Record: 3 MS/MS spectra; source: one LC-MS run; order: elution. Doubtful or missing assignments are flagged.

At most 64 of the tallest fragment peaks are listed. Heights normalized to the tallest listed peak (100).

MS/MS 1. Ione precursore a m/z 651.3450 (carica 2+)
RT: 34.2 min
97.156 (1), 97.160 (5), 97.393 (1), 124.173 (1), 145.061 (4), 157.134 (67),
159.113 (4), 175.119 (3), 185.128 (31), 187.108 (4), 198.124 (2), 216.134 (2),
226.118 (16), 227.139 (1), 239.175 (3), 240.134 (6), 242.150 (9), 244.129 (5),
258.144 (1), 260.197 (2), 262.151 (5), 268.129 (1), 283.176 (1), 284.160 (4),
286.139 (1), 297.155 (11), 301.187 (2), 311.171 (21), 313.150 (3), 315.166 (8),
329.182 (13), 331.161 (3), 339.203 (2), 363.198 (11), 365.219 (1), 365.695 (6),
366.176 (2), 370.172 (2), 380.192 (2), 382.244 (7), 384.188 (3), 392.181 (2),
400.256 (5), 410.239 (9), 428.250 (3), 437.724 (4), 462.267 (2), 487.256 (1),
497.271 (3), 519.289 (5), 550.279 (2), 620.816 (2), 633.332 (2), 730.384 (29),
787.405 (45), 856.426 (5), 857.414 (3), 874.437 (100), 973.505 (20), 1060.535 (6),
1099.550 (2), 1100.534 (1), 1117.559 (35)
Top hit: AIGSVSGPNGVTSR [0.75]
Peak labels:
* 175.119 = y1
* 262.151 = y2
* 363.198 = y3
* 462.267 = y4
* 519.289 = y5
* 633.332 = y6
* 730.384 = y7
* 365.695 = y7^2
* 787.405 = y8
* 874.437 = y9
* 437.724 = y9^2
* 973.505 = y10
* 487.256 = y10^2
* 1060.535 = y11
* 1117.559 = y12
* 185.128 = b2
* 242.150 = b3
* 329.182 = b4
* 428.250 = b5
* 856.426 = y9-H2O
* 857.414 = y9-NH3
* 1099.550 = y12-H2O
* 1100.534 = y12-NH3
* 550.279 = y12-H2O^2
* 311.171 = b4-H2O
* 410.239 = b5-H2O
* 497.271 = b6-H2O
* 157.134 = a2
* 301.187 = a4
* 400.256 = a5
* 145.061 = int(GS)
* 159.113 = int(SV-CO)
* 187.108 = int(SV)
* 226.118 = int(GSV-H2O)
* 240.134 = int(IGS-H2O)
* 244.129 = int(GSV)
* 258.144 = int(IGS)
* 331.161 = int(GSVS)

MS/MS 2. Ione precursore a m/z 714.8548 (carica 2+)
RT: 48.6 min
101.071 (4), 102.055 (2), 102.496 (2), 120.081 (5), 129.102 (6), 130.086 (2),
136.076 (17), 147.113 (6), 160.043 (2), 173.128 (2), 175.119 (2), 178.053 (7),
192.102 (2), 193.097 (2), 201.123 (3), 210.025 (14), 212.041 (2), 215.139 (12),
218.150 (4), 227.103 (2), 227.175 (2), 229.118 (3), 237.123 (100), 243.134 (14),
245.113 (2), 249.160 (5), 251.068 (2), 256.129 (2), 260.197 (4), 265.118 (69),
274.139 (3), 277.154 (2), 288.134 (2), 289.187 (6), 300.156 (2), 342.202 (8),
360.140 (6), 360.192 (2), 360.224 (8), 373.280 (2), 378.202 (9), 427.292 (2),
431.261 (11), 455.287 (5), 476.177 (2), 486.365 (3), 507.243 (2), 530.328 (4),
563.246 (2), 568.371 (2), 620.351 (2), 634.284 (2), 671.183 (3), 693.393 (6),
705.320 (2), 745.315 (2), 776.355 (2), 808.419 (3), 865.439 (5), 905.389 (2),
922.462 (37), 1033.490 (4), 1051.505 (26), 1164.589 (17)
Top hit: none found

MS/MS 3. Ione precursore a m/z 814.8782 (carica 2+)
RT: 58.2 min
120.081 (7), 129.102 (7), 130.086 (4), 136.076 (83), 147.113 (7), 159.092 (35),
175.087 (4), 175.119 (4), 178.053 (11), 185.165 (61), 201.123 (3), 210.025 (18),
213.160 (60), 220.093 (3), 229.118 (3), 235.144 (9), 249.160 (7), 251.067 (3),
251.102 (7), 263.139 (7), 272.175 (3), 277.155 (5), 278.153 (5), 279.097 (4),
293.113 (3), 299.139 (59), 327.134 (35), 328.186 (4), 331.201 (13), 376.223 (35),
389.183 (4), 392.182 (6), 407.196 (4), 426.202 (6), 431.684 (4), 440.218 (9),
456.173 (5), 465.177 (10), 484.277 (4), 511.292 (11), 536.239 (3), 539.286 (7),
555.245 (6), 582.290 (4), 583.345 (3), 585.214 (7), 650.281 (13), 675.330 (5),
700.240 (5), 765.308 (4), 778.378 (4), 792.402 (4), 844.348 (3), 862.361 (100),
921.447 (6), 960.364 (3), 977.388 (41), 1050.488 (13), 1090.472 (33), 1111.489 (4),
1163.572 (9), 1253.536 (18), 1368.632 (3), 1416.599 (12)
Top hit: LVYYIDPDNEEMK [0.99]
Peak labels:
* 147.113 = y1
* 278.153 = y2
* 407.196 = y3
* 536.239 = y4
* 650.281 = y5
* 765.308 = y6
* 862.361 = y7
* 431.684 = y7^2
* 977.388 = y8
* 1090.472 = y9
* 1253.536 = y10
* 1416.599 = y11
* 213.160 = b2
* 376.223 = b3
* 539.286 = b4
* 129.102 = y1-H2O
* 130.086 = y1-NH3
* 389.183 = y3-H2O
* 844.348 = y7-H2O
* 960.364 = y8-NH3
* 185.165 = a2
* 511.292 = a4
* 201.123 = int(ID-CO)
* 229.118 = int(ID)
* 235.144 = int(VY-CO)
* 249.160 = int(YI-CO)
* 263.139 = int(VY)
* 277.155 = int(YI)
* 299.139 = int(YY-CO)
* 327.134 = int(YY)
* 392.182 = int(YID)
* 426.202 = int(VYY)
* 440.218 = int(YYI)
* 456.173 = int(PDNE)
* 555.245 = int(YYID)
* 585.214 = int(PDNEE)
* 136.076 = Y immonium

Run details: Proteins were subjected to digestion with trypsin. Fragment spectra were generated by HCD and measured on Q Exactive.